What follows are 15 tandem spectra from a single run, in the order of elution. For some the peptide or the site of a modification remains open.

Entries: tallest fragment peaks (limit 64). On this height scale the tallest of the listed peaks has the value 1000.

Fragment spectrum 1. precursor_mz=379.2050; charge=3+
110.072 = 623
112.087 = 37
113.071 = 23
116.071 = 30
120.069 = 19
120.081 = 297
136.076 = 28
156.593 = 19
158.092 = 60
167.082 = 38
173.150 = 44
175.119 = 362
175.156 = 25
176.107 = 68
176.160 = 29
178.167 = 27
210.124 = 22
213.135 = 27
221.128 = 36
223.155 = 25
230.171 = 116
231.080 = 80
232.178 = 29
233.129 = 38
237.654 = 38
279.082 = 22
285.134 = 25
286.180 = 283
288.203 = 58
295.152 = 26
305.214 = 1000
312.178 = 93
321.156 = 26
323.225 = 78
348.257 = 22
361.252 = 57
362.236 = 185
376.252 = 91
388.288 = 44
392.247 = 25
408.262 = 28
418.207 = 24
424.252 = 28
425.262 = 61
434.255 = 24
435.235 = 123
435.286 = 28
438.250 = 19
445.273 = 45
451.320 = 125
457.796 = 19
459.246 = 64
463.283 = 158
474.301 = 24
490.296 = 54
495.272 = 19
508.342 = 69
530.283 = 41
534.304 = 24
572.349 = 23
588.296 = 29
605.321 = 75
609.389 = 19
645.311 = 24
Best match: (+304.21)-GQDAFHR via the M+1 peak [high]
Fragment ions: 305.21 (whole tag) | 110.07 (imm H) | 175.12 (y1) | 120.08 (imm F) | 362.24 (b1) | 312.18 (y2) | 605.32 (b3) | 459.25 (y3) | 158.09 (y1-NH3) | 490.30 (b2) | 530.28 (y4) | 112.09 (imm R-NH3) | 588.30 (b3-NH3) | 295.15 (y2-NH3) | 645.31 (y5) | 156.59 (y2^2)

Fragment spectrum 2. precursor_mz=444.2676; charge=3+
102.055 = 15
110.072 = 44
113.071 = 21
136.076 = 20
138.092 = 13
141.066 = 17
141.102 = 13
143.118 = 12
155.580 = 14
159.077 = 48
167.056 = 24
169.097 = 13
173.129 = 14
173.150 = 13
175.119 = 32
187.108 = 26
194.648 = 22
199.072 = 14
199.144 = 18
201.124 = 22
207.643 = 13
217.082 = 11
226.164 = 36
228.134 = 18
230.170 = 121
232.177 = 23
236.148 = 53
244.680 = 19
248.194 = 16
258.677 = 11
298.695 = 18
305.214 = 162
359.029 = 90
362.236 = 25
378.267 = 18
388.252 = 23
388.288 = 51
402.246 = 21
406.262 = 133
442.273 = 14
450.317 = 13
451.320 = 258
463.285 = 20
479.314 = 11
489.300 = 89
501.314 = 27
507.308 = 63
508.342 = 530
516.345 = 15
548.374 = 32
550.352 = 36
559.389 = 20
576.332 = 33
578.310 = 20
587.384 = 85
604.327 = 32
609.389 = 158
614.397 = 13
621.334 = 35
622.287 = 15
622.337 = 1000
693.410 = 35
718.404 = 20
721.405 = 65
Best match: (+304.21)-TTDVTGK(+304.21) via the M+1 peak [high]
Fragment ions: 622.34 (b3) | 508.34 (y2) | 451.32 (y1) | 305.21 (whole tag) | 609.39 (y3) | 406.26 (b1) | 489.30 (b2-H2O) | 721.41 (b4) | 507.31 (b2) | 159.08 (int. TG) | 226.16 (y1^2) | 693.41 (a4) | 604.33 (b3-H2O) | 201.12 (int. VT) | 378.27 (a1) | 141.07 (int. TG-H2O) | 173.13 (int. VT-CO) | 199.07 (int. TD-H2O) | 217.08 (int. TD) | 479.31 (a2)

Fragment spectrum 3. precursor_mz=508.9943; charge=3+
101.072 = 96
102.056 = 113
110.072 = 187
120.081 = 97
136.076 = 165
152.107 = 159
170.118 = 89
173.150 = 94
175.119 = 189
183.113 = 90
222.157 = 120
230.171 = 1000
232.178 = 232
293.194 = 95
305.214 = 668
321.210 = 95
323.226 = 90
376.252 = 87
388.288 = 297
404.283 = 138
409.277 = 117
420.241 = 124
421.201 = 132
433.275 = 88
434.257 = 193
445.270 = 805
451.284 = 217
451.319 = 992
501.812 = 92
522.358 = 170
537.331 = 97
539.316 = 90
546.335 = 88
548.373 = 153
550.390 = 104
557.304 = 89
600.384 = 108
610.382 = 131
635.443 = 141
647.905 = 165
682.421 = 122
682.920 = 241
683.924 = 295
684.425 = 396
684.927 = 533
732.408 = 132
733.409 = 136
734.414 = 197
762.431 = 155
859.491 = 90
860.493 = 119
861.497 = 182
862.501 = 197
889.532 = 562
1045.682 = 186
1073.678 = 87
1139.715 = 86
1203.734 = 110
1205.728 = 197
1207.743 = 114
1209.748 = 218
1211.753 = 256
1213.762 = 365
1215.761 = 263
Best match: (+304.21)-ERLSVLAK(+304.21) via the M+1 peak [medium]
Fragment ions: 451.32 (y1) | 445.27 (b5^2) | 305.21 (whole tag) | 889.53 (b5) | 434.26 (b1) | 522.36 (y2) | 635.44 (y3) | 102.06 (imm E) | 537.33 (b7^2) | 501.81 (b6^2) | 1073.68 (b7)

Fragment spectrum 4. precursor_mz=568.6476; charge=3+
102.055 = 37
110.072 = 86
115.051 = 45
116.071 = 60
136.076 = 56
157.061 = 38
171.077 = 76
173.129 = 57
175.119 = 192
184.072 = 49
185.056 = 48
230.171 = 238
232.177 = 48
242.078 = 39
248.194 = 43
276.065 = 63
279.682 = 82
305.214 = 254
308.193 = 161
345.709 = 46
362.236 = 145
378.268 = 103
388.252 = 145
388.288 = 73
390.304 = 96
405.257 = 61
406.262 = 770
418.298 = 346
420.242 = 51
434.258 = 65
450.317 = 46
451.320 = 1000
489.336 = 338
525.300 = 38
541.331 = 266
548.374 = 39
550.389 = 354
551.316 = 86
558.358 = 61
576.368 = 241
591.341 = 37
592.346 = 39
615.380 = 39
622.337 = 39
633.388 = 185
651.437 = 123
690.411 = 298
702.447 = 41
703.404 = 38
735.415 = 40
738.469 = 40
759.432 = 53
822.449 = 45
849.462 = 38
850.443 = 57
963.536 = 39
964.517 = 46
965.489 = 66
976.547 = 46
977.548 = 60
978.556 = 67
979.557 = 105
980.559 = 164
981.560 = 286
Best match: (+304.21)-LASGGC(+57.02)DSTVK(+304.21) via the M+1 peak [high]
Fragment ions: 451.32 (y1) | 550.39 (y2) | 418.30 (b1) | 489.34 (b2) | 690.41 (b5) | 305.21 (whole tag) | 576.37 (b3) | 633.39 (b4) | 651.44 (y3) | 390.30 (a1) | 276.07 (int. C(+57.02)D) | 558.36 (b3-H2O) | 850.44 (b6) | 822.45 (a6) | 115.05 (int. GG) | 738.47 (y4) | 615.38 (b4-H2O) | 548.37 (a3)

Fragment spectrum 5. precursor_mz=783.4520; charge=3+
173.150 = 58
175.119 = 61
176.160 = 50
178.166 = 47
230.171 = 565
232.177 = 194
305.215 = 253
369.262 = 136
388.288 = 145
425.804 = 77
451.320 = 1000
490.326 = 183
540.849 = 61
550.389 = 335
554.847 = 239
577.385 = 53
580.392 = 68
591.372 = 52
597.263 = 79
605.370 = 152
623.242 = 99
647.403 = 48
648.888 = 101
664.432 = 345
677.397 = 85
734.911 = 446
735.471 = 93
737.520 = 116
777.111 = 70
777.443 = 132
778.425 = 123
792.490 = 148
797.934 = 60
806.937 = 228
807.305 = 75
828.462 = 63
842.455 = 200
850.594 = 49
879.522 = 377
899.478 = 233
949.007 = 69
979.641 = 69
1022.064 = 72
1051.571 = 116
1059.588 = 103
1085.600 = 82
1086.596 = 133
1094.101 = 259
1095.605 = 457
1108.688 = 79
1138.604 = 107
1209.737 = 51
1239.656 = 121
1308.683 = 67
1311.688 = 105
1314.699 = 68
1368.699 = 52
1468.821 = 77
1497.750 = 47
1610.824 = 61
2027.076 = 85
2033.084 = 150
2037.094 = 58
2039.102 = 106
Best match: (+304.21)-K(+304.21)LEETSGDSGANVK(+304.21) via the M+1 peak [high]
Fragment ions: 451.32 (y1) | 734.91 (b8^2) | 879.52 (y6) | 664.43 (y3) | 550.39 (y2) | 305.22 (whole tag) | 554.85 (b4^2) | 899.48 (b12^2) | 806.94 (b10^2) | 842.46 (b11^2) | 490.33 (b3^2) | 605.37 (b5^2) | 792.49 (y5) | 369.26 (b1^2) | 777.44 (precursor-NH3^3) | 778.43 (b9^2) | 1239.66 (y10) | 737.52 (b1) | 1051.57 (y8) | 1138.60 (y9) | 648.89 (b6^2) | 735.47 (y4) | 677.40 (b7^2) | 1108.69 (b4) | 1468.82 (b8) | 425.80 (b2^2) | 777.11 (precursor-H2O^3) | 949.01 (b13^2) | 979.64 (b3) | 1610.82 (y13) | 797.93 (b10-H2O^2) | 1368.70 (y11) | 1209.74 (b5) | 850.59 (b2) | 647.40 (y3-NH3)

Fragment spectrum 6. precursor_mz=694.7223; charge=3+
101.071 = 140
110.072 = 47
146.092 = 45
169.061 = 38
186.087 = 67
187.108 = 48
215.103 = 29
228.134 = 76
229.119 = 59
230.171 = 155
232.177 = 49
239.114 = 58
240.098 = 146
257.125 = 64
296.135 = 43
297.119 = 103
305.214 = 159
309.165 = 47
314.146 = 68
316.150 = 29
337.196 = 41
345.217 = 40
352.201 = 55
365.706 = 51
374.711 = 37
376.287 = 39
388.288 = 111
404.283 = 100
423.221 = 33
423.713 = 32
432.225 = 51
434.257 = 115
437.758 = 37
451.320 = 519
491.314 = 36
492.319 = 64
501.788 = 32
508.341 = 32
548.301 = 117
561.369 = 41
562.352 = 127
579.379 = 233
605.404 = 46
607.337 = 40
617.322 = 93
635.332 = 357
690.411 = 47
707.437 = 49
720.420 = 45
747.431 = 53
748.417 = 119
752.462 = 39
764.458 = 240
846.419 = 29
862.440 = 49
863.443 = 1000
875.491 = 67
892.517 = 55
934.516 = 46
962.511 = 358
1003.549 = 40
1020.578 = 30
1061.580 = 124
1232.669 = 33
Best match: (+304.21)-ENSIDVVQQGQQK(+304.21) via the M+1 peak [high]
Fragment ions: 863.44 (b5) | 451.32 (y1) | 962.51 (b6) | 635.33 (b3) | 764.46 (y4) | 579.38 (y2) | 305.21 (whole tag) | 101.07 (imm Q) | 562.35 (y2-NH3) | 1061.58 (b7) | 748.42 (b4) | 548.30 (b2) | 434.26 (b1) | 617.32 (b3-H2O) | 228.13 (int. VQ) | 314.15 (int. QQG) | 186.09 (int. QG) | 875.49 (y5-NH3) | 257.13 (int. QQ) | 229.12 (int. ID) | 892.52 (y5) | 747.43 (y4-NH3) | 707.44 (y3) | 187.11 (int. DV-CO) | 690.41 (y3-NH3) | 934.52 (a6) | 720.42 (a4) | 561.37 (y2-H2O) | 1003.55 (y6-NH3) | 607.34 (a3) | 1020.58 (y6) | 215.10 (int. DV) | 316.15 (int. SID) | 846.42 (b5-NH3)

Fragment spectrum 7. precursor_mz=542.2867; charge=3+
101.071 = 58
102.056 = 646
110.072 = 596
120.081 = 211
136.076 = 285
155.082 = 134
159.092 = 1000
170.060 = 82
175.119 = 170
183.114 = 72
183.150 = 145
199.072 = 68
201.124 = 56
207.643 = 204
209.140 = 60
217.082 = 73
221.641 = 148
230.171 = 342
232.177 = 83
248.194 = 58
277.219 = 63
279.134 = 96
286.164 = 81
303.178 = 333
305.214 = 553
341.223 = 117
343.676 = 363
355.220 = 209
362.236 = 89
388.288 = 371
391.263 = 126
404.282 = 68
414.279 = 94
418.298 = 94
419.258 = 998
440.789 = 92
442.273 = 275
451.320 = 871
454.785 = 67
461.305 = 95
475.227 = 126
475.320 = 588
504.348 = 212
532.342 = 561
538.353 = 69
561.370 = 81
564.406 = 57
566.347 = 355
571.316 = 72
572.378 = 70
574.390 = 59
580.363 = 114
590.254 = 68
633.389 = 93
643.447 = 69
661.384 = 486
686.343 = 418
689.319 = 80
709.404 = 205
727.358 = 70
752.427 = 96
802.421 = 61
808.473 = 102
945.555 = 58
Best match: (+304.21)-HEDWWDK(+304.21) via the M+1 peak [fairly high]
Fragment ions: 159.09 (imm W) | 451.32 (y1) | 102.06 (imm E) | 110.07 (imm H) | 305.21 (whole tag) | 686.34 (b3) | 343.68 (b3^2) | 566.35 (y2) | 442.27 (b1) | 221.64 (b1^2) | 752.43 (y3) | 414.28 (a1) | 286.16 (b2^2) | 571.32 (b2)

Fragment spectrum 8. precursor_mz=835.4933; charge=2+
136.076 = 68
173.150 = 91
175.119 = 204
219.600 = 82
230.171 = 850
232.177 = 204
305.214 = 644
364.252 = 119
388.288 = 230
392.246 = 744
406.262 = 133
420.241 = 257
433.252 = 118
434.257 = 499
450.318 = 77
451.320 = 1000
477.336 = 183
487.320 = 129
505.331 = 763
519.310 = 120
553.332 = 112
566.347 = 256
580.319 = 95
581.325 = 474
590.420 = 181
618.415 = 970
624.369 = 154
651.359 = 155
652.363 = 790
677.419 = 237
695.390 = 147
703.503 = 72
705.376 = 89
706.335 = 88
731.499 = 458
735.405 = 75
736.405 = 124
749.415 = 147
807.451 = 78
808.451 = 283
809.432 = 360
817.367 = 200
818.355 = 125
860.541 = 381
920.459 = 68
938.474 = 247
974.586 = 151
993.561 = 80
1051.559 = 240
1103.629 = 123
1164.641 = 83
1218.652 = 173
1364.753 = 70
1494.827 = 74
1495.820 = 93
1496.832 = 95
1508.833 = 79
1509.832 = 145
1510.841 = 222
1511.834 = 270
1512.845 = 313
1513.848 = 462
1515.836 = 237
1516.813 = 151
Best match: (+304.21)-SLLLENEDK(+304.21) via the M+1 peak [high]
Fragment ions: 451.32 (y1) | 618.42 (b3) | 505.33 (b2) | 392.25 (b1) | 305.21 (whole tag) | 731.50 (b4) | 860.54 (b5) | 809.43 (y4) | 566.35 (y2) | 938.47 (y5) | 1051.56 (y6) | 477.34 (a2) | 590.42 (a3) | 1218.65 (b8) | 974.59 (b6) | 695.39 (y3) | 487.32 (b2-H2O) | 1103.63 (b7) | 364.25 (a1) | 1164.64 (y7) | 703.50 (a4) | 920.46 (y5-H2O)

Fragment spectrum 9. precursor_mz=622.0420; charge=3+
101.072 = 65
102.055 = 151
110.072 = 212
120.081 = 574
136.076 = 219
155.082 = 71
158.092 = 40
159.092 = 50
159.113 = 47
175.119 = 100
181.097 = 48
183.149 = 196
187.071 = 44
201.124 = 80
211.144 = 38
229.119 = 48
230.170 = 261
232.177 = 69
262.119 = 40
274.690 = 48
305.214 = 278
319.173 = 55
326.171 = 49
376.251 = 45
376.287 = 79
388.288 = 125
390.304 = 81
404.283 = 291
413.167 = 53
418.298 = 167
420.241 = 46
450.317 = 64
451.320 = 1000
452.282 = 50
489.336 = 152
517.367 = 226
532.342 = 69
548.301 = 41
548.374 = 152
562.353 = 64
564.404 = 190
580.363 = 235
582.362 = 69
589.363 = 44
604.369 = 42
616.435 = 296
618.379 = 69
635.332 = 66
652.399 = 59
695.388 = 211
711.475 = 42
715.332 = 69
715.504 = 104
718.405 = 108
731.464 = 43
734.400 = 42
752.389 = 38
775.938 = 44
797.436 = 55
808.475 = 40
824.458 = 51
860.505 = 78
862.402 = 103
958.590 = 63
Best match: (+304.21)-VLVVEGGPIDEK(+304.21) via the M+1 peak [high]
Fragment ions: 451.32 (y1) | 616.44 (b3) | 404.28 (b1) | 305.21 (whole tag) | 580.36 (y2) | 517.37 (b2) | 695.39 (y3) | 102.06 (imm E) | 715.50 (b4) | 376.29 (a1) | 562.35 (y2-H2O) | 958.59 (b7) | 326.17 (int. PID) | 808.48 (y4)

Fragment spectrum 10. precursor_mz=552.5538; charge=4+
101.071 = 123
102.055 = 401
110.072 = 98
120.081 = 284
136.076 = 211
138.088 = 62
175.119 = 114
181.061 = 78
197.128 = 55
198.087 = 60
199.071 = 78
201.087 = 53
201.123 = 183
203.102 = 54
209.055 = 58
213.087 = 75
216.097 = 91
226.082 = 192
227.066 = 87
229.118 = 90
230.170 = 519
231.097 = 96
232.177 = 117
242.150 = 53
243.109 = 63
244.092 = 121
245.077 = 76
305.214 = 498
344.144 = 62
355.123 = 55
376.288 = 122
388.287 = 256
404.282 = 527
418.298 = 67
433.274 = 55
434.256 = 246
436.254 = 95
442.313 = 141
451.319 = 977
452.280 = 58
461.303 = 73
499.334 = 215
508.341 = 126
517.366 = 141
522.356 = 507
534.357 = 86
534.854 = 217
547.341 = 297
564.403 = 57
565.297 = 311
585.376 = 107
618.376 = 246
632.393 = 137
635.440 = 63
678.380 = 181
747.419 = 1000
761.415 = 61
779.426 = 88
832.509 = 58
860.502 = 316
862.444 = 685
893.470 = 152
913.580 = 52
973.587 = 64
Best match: (+304.21)-MEITNVTEYDAIAK(+304.21) via the M+1 peak [high]
Fragment ions: 451.32 (y1) | 522.36 (y2) | 305.21 (whole tag) | 102.06 (imm E) | 565.30 (b2) | 136.08 (imm Y) | 678.38 (b3) | 893.47 (b5) | 436.25 (b1) | 779.43 (b4) | 635.44 (y3) | 761.42 (b4-H2O)

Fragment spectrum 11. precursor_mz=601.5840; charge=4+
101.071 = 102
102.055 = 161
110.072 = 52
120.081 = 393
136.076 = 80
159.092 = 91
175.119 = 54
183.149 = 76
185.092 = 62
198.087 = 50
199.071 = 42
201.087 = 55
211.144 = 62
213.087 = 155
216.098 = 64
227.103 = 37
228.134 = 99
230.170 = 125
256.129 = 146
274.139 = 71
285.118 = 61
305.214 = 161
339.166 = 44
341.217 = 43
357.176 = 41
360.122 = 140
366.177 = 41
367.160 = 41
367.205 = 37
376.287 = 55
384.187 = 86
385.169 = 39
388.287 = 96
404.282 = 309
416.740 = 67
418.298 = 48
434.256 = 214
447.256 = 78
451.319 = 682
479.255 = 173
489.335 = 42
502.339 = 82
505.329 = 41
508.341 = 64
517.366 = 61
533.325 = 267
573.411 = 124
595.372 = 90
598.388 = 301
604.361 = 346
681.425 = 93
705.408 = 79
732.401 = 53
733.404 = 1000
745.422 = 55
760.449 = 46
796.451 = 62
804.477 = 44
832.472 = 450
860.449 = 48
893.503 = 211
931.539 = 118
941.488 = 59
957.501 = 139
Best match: (+304.21)-EVAEVVQSSVLPDM(+15.99)FK(+304.21) via the M+1 peak [high]
Fragment ions: 733.40 (b4) | 451.32 (y1) | 832.47 (b5) | 120.08 (imm F) | 604.36 (b3) | 598.39 (y2) | 533.33 (b2) | 434.26 (b1) | 893.50 (y5-CH4SO) | 479.26 (y5^2) | 102.06 (imm E) | 305.21 (whole tag) | 213.09 (int. PD) | 256.13 (int. SSV-H2O) | 360.12 (int. PDM(+15.99)) | 957.50 (y5) | 931.54 (b6) | 101.07 (imm Q) | 228.13 (int. VQ) | 681.43 (y3-CH4SO) | 705.41 (a4) | 447.26 (y5-CH4SO^2) | 183.15 (int. LP-CO) | 274.14 (int. SSV) | 216.10 (int. QS) | 185.09 (int. PD-CO) | 211.14 (int. LP) | 796.45 (y4-CH4SO) | 201.09 (int. AE) | 745.42 (y3) | 198.09 (int. QS-H2O) | 860.45 (y4) | 804.48 (a5) | 505.33 (a2)

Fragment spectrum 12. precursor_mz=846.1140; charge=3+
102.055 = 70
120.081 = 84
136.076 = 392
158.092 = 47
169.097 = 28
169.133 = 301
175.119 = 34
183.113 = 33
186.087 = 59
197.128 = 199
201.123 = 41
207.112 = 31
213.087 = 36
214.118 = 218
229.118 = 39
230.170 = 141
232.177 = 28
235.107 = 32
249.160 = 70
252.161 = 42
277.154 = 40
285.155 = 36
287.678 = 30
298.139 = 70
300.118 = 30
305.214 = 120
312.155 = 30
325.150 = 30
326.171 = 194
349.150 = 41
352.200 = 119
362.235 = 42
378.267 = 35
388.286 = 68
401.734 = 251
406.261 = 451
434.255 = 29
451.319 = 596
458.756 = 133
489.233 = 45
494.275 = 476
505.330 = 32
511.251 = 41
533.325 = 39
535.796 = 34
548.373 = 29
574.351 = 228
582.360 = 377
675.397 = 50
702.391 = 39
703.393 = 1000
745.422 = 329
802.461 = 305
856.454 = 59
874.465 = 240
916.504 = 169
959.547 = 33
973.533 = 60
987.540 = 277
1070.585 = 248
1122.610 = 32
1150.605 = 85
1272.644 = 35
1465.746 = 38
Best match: (+304.21)-TPAEVNAYLSDPVEYMK(+304.21) via the M+1 peak [high]
Fragment ions: 703.39 (b4) | 451.32 (y1) | 406.26 (b1) | 136.08 (imm Y) | 582.36 (y2) | 745.42 (y3) | 802.46 (b5) | 169.13 (int. PV-CO) | 987.54 (b7) | 1070.59 (y6) | 874.47 (y4) | 574.35 (b3) | 214.12 (int. VN) | 197.13 (int. PV) | 326.17 (int. PVE) | 916.50 (b6) | 305.21 (whole tag) | 1150.61 (b8) | 102.06 (imm E) | 298.14 (int. PAE) | 249.16 (int. YL-CO) | 973.53 (y5) | 856.45 (y4-H2O) | 186.09 (int. NA) | 675.40 (a4) | 158.09 (int. NA-CO) | 489.23 (int. PVEY) | 349.15 (int. NAY) | 511.25 (int. PAEVN) | 201.12 (int. LS) | 277.15 (int. YL) | 229.12 (int. EV) | 1465.75 (b11) | 213.09 (int. DP) | 285.16 (int. VNA) | 1272.64 (y8) | 378.27 (a1) | 535.80 (y6^2) | 183.11 (int. LS-H2O) | 959.55 (a7) | 1122.61 (a8) | 235.11 (int. AY) | 207.11 (int. AY-CO) | 312.16 (int. DPV) | 300.12 (int. SDP) | 169.10 (int. PA)

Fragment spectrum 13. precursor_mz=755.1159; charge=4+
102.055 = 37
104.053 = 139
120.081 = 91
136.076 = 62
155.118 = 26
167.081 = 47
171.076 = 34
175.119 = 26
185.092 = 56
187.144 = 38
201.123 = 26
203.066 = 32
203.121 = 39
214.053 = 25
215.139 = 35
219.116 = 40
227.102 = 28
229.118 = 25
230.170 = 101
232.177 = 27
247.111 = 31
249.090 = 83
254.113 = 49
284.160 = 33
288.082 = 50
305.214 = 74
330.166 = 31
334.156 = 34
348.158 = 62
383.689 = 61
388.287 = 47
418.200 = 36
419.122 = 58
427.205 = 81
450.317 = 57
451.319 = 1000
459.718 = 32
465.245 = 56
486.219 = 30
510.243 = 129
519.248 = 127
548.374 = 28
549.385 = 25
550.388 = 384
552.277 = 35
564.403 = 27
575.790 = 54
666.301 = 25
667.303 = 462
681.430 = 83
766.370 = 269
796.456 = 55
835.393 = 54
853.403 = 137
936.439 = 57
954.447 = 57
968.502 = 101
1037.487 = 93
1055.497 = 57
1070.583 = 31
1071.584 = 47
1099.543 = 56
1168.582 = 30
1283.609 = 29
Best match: (+304.21)-C(+57.02)SDVSTTIDSSLTM(+15.99)VMGDDMVK(+304.21) via the M+1 peak [fairly high] / (+304.21)-C(+57.02)SDVSTTIDSSLTMVM(+15.99)GDDMVK(+304.21) via the M+1 peak [very low]
Fragment ions under the best match: 451.32 (y1) | 667.30 (b3) | 550.39 (y2) | 766.37 (b4) | 104.05 (imm M) | 853.40 (b5) | 968.50 (y6) | 1037.49 (b7-H2O) | 681.43 (y3) | 249.09 (int. TM(+15.99)) | 305.21 (whole tag) | 348.16 (int. TM(+15.99)V) | 419.12 (int. MGDD) | 1055.50 (b7) | 954.45 (b6) | 936.44 (b6-H2O) | 1099.54 (y7) | 465.25 (b1) | 796.46 (y4) | 835.39 (b5-H2O) | 288.08 (int. GDD) | 219.12 (int. M(+15.99)V-CO) | 187.14 (int. TI-CO) | 552.28 (b2) | 215.14 (int. TI) | 203.07 (int. SD) | 247.11 (int. M(+15.99)V) | 330.17 (int. TID) | 1168.58 (b8) | 1283.61 (b9) | 201.12 (int. SL) | 229.12 (int. ID)

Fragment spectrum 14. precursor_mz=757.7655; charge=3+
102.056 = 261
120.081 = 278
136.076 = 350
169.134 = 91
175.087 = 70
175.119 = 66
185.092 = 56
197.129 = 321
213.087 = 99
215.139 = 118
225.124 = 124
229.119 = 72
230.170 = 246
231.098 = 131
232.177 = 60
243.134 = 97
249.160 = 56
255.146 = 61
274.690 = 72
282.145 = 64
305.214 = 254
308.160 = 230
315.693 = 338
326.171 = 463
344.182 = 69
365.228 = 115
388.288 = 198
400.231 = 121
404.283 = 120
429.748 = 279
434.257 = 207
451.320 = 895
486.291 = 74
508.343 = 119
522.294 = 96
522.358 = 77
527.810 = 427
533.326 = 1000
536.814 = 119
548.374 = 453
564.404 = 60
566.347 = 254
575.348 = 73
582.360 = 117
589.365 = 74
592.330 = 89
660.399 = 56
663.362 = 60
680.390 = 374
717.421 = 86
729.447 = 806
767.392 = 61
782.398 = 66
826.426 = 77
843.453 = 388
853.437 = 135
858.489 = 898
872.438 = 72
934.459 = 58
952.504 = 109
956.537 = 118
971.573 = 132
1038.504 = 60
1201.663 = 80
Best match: (+304.21)-EVPVELTELIYNDK(+304.21) via the M+1 peak [high]
Fragment ions: 533.33 (b2) | 858.49 (b5) | 451.32 (y1) | 729.45 (b4) | 326.17 (int. PVE) | 843.45 (y4) | 680.39 (y3) | 136.08 (imm Y) | 197.13 (int. VP) | 102.06 (imm E) | 566.35 (y2) | 305.21 (whole tag) | 308.16 (int. PVE-H2O) | 434.26 (b1) | 971.57 (b6) | 231.10 (int. TE) | 225.12 (int. EL-H2O) | 956.54 (y5) | 215.14 (int. LT) | 213.09 (int. TE-H2O) | 243.13 (int. EL) | 169.13 (int. VP-CO) | 1201.66 (b8) | 826.43 (y4-NH3) | 229.12 (int. VE) | 344.18 (int. ELT) | 663.36 (y3-NH3)

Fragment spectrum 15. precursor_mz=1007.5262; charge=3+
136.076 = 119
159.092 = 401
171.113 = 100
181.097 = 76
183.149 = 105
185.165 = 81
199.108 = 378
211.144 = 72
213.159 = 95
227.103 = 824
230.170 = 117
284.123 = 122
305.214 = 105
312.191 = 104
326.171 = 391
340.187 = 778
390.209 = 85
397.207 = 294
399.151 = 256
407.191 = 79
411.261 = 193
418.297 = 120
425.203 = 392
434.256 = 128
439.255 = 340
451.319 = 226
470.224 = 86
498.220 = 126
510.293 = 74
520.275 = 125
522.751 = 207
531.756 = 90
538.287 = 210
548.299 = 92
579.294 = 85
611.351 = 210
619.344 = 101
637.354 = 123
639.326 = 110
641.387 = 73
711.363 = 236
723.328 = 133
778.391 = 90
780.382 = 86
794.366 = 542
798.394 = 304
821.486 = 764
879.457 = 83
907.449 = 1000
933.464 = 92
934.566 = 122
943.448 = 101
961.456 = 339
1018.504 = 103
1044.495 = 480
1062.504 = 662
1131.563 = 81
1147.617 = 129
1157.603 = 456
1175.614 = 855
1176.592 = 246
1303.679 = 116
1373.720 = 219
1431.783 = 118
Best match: (+304.21)-C(+57.02)EEAIPLDAWVPADDVLPLC(+57.02)K(+304.21) via the M+1 peak [fairly high]
Fragment ions: 907.45 (b5) | 821.49 (y4) | 794.37 (b4) | 159.09 (imm W) | 326.17 (int. PLD) | 439.26 (int. IPLD) | 397.21 (int. PLDA) | 399.15 (int. PADD) | 451.32 (y1) | 611.35 (y2) | 723.33 (b3) | 498.22 (int. PADDV) | 284.12 (int. PAD) | 934.57 (y5) | 1431.78 (y10) | 305.21 (whole tag) | 879.46 (a5)

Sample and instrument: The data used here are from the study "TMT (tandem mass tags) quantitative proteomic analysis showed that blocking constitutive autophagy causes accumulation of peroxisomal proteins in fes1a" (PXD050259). The sample material stems from Arabidopsis thaliana. Conditions of this sample: material: seedlings; medium: MS solid medium. Enzyme used for proteolysis: trypsin. MS2 spectra: HCD, acquired on Q Exactive HF.